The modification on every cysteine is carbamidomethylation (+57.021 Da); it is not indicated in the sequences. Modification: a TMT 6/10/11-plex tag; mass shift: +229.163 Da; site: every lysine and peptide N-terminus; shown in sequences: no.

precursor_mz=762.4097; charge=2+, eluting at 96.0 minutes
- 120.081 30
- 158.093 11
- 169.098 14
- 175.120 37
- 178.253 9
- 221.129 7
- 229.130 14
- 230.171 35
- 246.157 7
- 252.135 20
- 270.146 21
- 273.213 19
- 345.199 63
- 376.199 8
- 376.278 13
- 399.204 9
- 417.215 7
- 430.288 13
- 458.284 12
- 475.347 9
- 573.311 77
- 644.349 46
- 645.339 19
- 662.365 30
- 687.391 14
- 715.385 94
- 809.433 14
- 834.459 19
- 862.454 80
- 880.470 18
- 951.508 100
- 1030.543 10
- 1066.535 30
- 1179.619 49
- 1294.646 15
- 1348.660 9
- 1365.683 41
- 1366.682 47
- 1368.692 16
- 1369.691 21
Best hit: DIDAAFPATFAR
ID confidence: high, 99%
Not ruled out: none close
Calculated monoisotopic mass: 1522.7983 Da; Precursor error: +4.3 ppm; Explained intensity: 80%; Bonds covered: 9 of 11; From protein: chorismate mutase (Dhaf_3395, B8FPI1); Residues: 53-64; Precursor neutral mass: 1522.805 Da
Explained peaks:
- 120.081 30 immonium F
- 158.093 11 y(1)-17
- 169.098 14 internal PA
- 175.120 37 y(1)
- 178.253 9 ?
- 221.129 7 ?
- 229.130 14 y(2)-17
- 230.171 35 tag ion
- 246.157 7 y(2)
- 252.135 20 internal PAT-18
- 270.146 21 internal PAT
- 273.213 19 ?
- 345.199 63 b(1)
- 376.199 8 y(3)-17
- 376.278 13 ?
- 399.204 9 ?
- 417.215 7 internal FPAT
- 430.288 13 a(2)
- 458.284 12 b(2)
- 475.347 9 ?
- 573.311 77 b(3)
- 644.349 46 b(4)
- 645.339 19 y(6)-17
- 662.365 30 y(6)
- 687.391 14 a(5)
- 715.385 94 b(5)
- 809.433 14 y(7)
- 834.459 19 a(6)
- 862.454 80 b(6)
- 880.470 18 y(8)
- 951.508 100 y(9)
- 1030.543 10 b(8)
- 1066.535 30 y(10)
- 1179.619 49 y(11)
- 1294.646 15 ?
- 1348.660 9 ?
- 1365.683 41 ?
- 1366.682 47 ?
- 1368.692 16 ?
- 1369.691 21 ?

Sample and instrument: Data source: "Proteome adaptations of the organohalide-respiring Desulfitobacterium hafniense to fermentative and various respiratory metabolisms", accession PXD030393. Sample organism: Desulfitobacterium hafniense DCB-2. The sample: strain: DCB-2; material: cells; extract: OFF-Gel peptide fraction; fraction: 01. The enzyme used for digestion was trypsin. Acquired on Orbitrap Fusion Lumos with HCD.